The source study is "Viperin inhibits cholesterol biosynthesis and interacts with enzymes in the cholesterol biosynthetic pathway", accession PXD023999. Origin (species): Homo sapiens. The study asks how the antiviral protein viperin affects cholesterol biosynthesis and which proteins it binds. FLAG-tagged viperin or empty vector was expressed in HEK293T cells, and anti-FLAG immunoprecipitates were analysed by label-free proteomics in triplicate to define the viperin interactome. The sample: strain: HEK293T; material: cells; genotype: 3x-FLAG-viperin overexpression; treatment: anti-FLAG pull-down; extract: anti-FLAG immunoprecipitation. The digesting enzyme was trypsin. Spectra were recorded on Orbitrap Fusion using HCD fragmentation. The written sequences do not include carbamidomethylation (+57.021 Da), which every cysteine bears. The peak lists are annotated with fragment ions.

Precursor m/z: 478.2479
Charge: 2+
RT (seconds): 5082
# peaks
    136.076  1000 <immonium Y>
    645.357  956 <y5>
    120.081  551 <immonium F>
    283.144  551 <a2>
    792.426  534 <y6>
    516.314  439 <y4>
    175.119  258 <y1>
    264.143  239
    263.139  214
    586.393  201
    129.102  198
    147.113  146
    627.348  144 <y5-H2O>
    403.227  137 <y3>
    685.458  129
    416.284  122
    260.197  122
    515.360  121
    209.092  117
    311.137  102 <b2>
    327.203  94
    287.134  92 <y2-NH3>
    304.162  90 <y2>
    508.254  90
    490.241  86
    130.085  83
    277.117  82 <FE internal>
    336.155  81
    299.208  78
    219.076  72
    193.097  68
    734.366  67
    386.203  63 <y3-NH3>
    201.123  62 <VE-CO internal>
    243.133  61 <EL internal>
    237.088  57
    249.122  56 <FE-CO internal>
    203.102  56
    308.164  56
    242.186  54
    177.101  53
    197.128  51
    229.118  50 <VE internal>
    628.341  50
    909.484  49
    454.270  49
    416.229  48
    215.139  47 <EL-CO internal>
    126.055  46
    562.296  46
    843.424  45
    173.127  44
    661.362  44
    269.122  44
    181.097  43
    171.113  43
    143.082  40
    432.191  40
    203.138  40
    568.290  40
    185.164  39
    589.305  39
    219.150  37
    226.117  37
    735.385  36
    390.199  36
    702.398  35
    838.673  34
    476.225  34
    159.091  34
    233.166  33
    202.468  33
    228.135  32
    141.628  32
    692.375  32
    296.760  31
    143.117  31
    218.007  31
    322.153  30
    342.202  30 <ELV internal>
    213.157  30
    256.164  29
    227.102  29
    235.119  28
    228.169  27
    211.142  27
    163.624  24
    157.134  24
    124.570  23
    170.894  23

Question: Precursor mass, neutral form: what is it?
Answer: 954.481 Da, the result of (m/z minus 1.00728) times 2.

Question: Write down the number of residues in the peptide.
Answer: 7 residues long.

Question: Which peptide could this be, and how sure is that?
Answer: YFELVER
Certainty: very strong